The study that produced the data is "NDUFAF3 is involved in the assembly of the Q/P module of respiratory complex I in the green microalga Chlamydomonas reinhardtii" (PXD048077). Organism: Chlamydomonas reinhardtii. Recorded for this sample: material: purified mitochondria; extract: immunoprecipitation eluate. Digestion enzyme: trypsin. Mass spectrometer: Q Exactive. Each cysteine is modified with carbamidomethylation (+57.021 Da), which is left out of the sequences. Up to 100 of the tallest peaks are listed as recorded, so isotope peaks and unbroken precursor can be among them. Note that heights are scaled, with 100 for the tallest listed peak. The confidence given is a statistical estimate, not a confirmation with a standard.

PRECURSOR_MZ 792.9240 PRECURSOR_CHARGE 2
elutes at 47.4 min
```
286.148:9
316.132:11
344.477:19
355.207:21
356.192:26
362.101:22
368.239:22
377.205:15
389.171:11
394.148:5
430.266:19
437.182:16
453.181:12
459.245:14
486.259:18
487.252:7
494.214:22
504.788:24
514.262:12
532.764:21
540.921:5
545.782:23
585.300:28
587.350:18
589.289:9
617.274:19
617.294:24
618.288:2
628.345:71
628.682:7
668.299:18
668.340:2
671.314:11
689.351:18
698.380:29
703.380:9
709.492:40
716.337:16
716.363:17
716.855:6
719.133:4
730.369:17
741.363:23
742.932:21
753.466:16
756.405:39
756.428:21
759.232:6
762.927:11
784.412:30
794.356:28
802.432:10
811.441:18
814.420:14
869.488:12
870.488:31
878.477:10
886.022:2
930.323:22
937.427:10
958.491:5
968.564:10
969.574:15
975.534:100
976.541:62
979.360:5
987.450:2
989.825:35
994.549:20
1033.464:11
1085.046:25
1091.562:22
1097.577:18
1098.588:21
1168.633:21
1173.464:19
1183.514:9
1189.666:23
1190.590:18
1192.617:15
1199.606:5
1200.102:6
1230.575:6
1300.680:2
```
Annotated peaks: 628.345: y5, 756.405: y6, 869.488: y7, 968.564: y8, 1097.577: y9, 1168.633: y10, 617.274: b5, 716.337: b6, 286.148: y2-H2O, 514.262: y4-NH3, 784.412: parent-NH3++, 1098.588: y9 isotope
Sequence: VWMAEVLQPLNER (0.90)
Monoisotopic mass: 1583.8130 Da | Cleavages seen: 6 of 12 | Protein: Uncharacterized protein (CHLRE_09g411300v5, A0A2K3DFL2) | Location: 135-147